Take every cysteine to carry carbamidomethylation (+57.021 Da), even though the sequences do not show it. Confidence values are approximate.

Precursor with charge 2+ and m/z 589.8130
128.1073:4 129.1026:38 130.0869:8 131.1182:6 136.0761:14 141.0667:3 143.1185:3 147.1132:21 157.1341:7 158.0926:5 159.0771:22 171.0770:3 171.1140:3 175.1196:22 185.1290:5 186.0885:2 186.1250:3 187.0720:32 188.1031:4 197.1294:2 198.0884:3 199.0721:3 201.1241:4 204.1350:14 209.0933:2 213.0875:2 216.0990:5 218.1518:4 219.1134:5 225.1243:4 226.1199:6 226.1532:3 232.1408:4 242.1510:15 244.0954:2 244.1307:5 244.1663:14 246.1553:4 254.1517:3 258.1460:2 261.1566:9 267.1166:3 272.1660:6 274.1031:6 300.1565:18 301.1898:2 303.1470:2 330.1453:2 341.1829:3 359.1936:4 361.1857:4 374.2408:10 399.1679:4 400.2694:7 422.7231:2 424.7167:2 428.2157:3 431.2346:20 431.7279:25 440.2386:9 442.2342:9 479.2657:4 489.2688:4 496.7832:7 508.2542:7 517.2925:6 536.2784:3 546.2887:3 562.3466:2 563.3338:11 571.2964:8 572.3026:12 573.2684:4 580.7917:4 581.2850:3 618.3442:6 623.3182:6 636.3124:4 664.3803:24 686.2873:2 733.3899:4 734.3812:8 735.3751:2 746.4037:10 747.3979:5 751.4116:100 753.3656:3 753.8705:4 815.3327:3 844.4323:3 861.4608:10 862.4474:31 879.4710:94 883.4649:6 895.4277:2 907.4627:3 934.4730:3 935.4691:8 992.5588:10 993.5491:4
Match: DAIQSTYRPK (99%)
Calculated mass: 1177.6091 Da
Matched intensity: 65%
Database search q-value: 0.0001
Source protein: Protein FAM98A (A0A8R2R9G0)
Protein positions: 243-252
Species: Bombyx mori
Precursor neutral mass: 1177.611 Da
Order not shown by the fragments: D1-A2
Annotated peaks: 129.1026: y1-H2O, 130.0869: y1-NH3, 136.0761: immonium Y, 147.1132: y1, 157.1341: AI-CO internal, 159.0771: a2, 185.1290: AI internal, 187.0720: b2, 188.1031: QS-CO internal, 198.0884: QS-H2O internal, 216.0990: QS internal, 242.1510: IQ internal, 244.1663: y2, 300.1565: b3, 400.2694: y3, 428.2157: b4, 431.2346: y7-H2O++, 431.7279: y7-NH3++, 440.2386: y7++, 496.7832: y8++, 508.2542: STYR internal, 563.3338: y4, 664.3803: y5, 734.3812: y6-NH3, 751.4116: y6, 861.4608: y7-H2O, 862.4474: y7-NH3, 879.4710: y7, 907.4627: a8, 935.4691: b8, 992.5588: y8

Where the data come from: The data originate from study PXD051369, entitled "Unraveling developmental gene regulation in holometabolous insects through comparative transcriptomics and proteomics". Organism: Bombyx mori. Recorded for this sample: material: whole animal; time: pupa, day 3 post-pupation; stage: pupa. Proteins were subjected to digestion with trypsin. Instrument and fragmentation method: Orbitrap Exploris 480, HCD.